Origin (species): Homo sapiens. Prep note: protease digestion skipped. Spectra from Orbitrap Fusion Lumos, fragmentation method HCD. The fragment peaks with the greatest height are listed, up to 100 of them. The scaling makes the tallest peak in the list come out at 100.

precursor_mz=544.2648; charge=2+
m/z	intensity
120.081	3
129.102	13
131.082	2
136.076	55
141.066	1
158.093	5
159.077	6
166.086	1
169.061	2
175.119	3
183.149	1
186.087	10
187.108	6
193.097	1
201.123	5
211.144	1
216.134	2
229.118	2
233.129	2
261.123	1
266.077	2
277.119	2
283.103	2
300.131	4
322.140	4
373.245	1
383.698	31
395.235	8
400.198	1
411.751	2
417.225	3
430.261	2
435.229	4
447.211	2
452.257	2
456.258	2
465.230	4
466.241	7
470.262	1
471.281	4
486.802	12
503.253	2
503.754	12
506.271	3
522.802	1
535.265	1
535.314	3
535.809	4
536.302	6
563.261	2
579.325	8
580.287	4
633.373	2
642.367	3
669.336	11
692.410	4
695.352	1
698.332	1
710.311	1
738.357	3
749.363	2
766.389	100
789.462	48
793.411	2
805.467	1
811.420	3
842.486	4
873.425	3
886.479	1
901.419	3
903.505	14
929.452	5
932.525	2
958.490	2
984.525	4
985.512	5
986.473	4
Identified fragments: 187.108 [y2 +PA] | 506.271 [y4 +RY] | 669.336 [y5 +Y] | 766.389 [y6 +P] | 383.698 [y6++] | 929.452 [y7 +Y] | 465.230 [y7++] | 986.473 [y8 +G] | 159.077 [b2 +TG] | 322.140 [b3 +Y] | 738.357 [b6 +PYR] | 901.419 [b7 +Y] | 749.363 [y6-NH3] | 141.066 [b2-H2O] | 131.082 [a2] | 873.425 [a7] | 233.129 [int. YP-CO] | 261.123 [int. YP] | 417.225 [int. PYR] | 580.287 [int. YPYR] | 136.076 [imm Y]
Interpretation: TGYPYRYPA [very strong, 99%]
Mods: none
Precursor mass error: +1.5 ppm
Share of listed intensity explained: 51%
Bond coverage: 7 of 8
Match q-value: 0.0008
From protein: Alpha-adducin (ADD1, P35611)
Protein positions: 391-399
Observed mass: 1086.515 Da
Looks chimeric with: NANPLIYQR (2+, m/z 544.80): 175.119 [y1] | 186.087 [b2] | 300.131 [b3] | 466.241 [y3] | 579.325 [y4] | 692.410 [y5] | 789.462 [y6] | 903.505 [y7]